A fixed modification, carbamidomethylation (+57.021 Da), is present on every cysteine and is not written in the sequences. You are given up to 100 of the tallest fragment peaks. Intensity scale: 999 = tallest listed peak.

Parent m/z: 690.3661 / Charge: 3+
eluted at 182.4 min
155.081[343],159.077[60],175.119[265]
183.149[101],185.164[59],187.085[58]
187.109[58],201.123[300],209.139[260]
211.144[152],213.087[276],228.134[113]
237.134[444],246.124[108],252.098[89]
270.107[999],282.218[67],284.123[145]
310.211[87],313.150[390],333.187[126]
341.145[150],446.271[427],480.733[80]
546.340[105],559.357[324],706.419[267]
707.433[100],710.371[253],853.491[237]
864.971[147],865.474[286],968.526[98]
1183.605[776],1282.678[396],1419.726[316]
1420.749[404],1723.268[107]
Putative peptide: GPDAPLVHVSQDFFLISAR (confidence 99%)
PTMs: none
Chemical formula: C95H145N25O27
Theoretical neutral mass: 2068.0742 Da
Intensity explained: 88%
From protein: Recombination-associated protein RdgC (rdgC, Q9HYX7)
Position in protein: 51-69
Organism: Pseudomonas aeruginosa
Measured neutral mass: 2068.076 Da
Peak identities: 155.081 [b2]; 159.077 [int. SA]; 175.119 [y1]; 183.149 [int. PL-CO]; 187.109 [int. VS]; 201.123 [int. IS]; 209.139 [int. VH-CO]; 211.144 [int. PL]; 213.087 [int. PD]; 237.134 [int. VH]; 252.098 [b3-H2O]; 270.107 [b3]; 284.123 [int. PDA]; 310.211 [int. PLV]; 313.150 [a4]; 333.187 [y3]; 341.145 [b4]; 446.271 [y4]; 546.340 [int. PLVHV]; 559.357 [y5]; 706.419 [y6]; 710.371 [y12++]; 853.491 [y7]; 864.971 [y15++]; 865.474 [y15++ iso1]; 968.526 [y8]; 1183.605 [y10]; 1282.678 [y11]; 1419.726 [y12]

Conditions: Sample species: Pseudomonas aeruginosa PAO1. Cleavage enzyme: trypsin. Spectrometer: Q Exactive.